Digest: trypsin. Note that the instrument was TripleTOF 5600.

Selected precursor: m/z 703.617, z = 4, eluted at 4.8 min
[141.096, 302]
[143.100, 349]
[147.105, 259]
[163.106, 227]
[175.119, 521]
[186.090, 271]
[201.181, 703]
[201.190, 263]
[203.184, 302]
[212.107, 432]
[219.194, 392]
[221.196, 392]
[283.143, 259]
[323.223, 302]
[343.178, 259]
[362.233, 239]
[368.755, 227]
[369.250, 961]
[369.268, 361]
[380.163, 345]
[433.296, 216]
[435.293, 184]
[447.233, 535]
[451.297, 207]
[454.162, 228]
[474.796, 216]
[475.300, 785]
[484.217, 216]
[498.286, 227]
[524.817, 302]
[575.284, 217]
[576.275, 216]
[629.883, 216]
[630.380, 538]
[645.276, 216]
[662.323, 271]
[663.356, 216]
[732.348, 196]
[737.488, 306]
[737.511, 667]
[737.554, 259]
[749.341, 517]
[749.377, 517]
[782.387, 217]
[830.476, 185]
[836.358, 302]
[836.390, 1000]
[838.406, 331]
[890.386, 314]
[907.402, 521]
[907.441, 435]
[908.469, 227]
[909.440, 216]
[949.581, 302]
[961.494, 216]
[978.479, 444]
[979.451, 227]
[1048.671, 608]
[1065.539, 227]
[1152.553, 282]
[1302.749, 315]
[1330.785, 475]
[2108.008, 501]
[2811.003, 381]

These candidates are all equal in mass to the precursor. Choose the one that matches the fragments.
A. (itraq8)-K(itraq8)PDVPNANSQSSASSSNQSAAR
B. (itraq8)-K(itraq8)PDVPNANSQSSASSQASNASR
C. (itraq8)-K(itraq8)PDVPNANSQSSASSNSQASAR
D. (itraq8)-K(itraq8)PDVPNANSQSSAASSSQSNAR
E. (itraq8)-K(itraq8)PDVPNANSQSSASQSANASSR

Option D.

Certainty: 0.99
Assigned peaks:
175.12 → y(1)
343.18 → y(3)-NH3
447.23 → y(4)
475.30 → b(3) 2+
484.22 → int PNANS
575.28 → y(5)
630.38 → b(6) 2+
662.32 → y(6)
737.51 → b(1)
749.34 → y(7)
830.48 → b(10) 2+
836.39 → y(8)
890.39 → y(9)-NH3
907.44 → y(9)
949.58 → b(3)
978.48 → y(10)
1048.67 → b(4)
1330.79 → b(7)